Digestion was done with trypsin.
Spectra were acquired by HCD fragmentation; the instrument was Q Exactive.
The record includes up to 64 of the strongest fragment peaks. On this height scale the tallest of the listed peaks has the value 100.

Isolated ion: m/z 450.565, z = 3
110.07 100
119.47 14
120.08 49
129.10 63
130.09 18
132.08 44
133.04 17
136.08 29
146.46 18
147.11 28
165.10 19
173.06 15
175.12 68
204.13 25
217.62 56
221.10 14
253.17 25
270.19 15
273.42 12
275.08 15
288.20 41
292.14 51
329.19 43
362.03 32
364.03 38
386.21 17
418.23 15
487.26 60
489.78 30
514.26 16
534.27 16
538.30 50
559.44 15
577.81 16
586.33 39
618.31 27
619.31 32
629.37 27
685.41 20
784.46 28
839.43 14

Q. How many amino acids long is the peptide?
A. Peptide length = 12 residues.

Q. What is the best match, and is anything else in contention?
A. NC(cam)PH(cam)VVVGTPGR
Match probability: 0.90
Not ruled out: none in contention

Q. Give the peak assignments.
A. {"immonium H": 110.07, "y1": 175.12, "y5": 487.26, "y10^2": 538.30, "y3": 329.19, "y6": 586.33, "y9^2": 489.78, "y8": 784.46, "y11^2": 618.31, "y3^2": 165.10, "immonium C(cam)": 133.04, "b2": 275.08}

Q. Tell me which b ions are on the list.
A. b2.